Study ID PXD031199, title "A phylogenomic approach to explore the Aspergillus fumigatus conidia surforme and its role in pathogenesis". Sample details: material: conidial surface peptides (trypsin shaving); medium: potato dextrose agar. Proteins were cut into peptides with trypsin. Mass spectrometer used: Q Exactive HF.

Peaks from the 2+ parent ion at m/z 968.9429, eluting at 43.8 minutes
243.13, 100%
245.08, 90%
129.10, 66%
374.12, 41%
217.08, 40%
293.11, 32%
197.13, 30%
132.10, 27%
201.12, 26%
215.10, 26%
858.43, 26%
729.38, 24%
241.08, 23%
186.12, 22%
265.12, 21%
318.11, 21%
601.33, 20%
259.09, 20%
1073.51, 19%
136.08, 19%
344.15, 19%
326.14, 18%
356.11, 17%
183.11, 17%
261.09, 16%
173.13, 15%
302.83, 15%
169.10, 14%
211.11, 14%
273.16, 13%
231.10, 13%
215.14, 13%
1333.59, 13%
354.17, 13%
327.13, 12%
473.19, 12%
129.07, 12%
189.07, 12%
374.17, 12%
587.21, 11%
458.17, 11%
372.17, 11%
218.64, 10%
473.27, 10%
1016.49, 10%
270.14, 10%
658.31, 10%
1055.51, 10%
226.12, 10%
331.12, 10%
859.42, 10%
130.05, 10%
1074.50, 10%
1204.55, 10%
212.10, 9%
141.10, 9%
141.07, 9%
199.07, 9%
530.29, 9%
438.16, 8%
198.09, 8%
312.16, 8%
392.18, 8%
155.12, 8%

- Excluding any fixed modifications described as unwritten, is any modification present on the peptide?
  No reportable modification.

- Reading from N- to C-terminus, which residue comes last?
  L/I (leucine or isoleucine).

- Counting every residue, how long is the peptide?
  It contains 19 residues.

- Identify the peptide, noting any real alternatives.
    LSSGKGAQEGTGMEVDEEL - 99%

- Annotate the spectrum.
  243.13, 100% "y2-H2O"
245.08, 90% "n/a"
129.10, 66% "n/a"
374.12, 41% "internal DEE"
217.08, 40% "n/a"
293.11, 32% "n/a"
197.13, 30% "n/a"
132.10, 27% "y1"
201.12, 26% "b2"
215.10, 26% "n/a"
858.43, 26% "b9"
729.38, 24% "b8"
241.08, 23% "n/a"
186.12, 22% "n/a"
265.12, 21% "n/a"
318.11, 21% "internal GME"
601.33, 20% "b7"
259.09, 20% "n/a"
1073.51, 19% "b12"
136.08, 19% "n/a"
344.15, 19% "internal EVD"
326.14, 18% "n/a"
356.11, 17% "internal DEE-H2O"
183.11, 17% "b2-H2O"
261.09, 16% "n/a"
173.13, 15% "a2"
302.83, 15% "n/a"
169.10, 14% "n/a"
211.11, 14% "n/a"
273.16, 13% "internal SGK"
231.10, 13% "n/a"
215.14, 13% "n/a"
1333.59, 13% "b14"
354.17, 13% "n/a"
327.13, 12% "n/a"
473.19, 12% "internal EVDE"
129.07, 12% "n/a"
189.07, 12% "n/a"
374.17, 12% "n/a"
587.21, 11% "n/a"
458.17, 11% "n/a"
372.17, 11% "y3-H2O"
218.64, 10% "n/a"
473.27, 10% "b5"
1016.49, 10% "b11"
270.14, 10% "b3-H2O"
658.31, 10% "n/a"
1055.51, 10% "b12-H2O"
226.12, 10% "n/a"
331.12, 10% "n/a"
859.42, 10% "n/a"
130.05, 10% "n/a"
1074.50, 10% "n/a"
1204.55, 10% "b13"
212.10, 9% "n/a"
141.10, 9% "n/a"
141.07, 9% "n/a"
199.07, 9% "n/a"
530.29, 9% "b6"
438.16, 8% "n/a"
198.09, 8% "n/a"
312.16, 8% "n/a"
392.18, 8% "n/a"
155.12, 8% "n/a"

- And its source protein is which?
  26S proteasome regulatory subunit rpn11 (ALT_4524, A0AAN4PJE5, Aspergillus lentulus), residues 317 to 335.

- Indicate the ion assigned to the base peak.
  Identity of m/z 243.13: y2-H2O - the last 2 residues (EL), charge 1+ after loss of water.

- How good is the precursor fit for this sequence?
  Calculation gives m/z 968.9439, hence an error of -1.0 ppm.